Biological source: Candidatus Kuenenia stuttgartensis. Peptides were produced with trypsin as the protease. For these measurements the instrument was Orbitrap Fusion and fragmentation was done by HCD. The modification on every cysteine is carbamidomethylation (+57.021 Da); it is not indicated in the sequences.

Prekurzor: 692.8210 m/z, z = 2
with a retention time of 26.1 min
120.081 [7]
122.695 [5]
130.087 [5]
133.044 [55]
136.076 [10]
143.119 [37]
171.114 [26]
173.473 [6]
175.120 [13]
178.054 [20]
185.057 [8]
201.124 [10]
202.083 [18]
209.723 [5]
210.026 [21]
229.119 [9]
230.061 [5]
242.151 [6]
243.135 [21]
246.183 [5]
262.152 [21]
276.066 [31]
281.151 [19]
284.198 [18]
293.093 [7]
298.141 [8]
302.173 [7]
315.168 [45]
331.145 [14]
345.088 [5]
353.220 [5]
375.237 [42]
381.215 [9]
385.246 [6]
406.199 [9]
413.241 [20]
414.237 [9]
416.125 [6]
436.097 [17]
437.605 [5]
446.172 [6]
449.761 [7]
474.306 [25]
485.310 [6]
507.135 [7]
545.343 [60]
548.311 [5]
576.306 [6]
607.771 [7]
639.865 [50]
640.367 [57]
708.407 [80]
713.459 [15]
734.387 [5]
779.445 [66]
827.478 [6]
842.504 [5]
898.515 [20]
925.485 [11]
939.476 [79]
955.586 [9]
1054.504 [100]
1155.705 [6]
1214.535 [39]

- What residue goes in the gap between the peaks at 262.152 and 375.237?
  A difference of 113.085 is observed; it matches leucine or isoleucine (L/I), residue mass 113.084.

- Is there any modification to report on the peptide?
  No, none.

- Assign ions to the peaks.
  y(1) 175.120 | y(2) 262.152 | y(3) 375.237 | y(4) 474.306 | y(5) 545.343 | y(6) 708.407 | y(7) 779.445 | y(8) 939.476 | y(9) 1054.504 | y(10) 1214.535 | y(10)^2+ 607.771 | b(2) 171.114 | b(3) 331.145 | b(4) 446.172 | a(2) 143.119 | internal-LS 201.124 | internal-CD 276.066 | internal-AVL 284.198 | internal-CDC 436.097 | internal-CDCA 507.135 | Imm-C(cam) 133.044 | Imm-Y 136.076

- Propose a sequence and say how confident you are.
  GLCDCAYAVLSR (0.99)

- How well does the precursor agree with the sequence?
  Calc. m/z 692.8210, error 0.0 ppm.

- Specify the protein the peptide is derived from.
  TIGR04076 family protein (KsCSTR_02870, Q1PY40, Kuenenia stuttgartiensis), residues 38 to 49.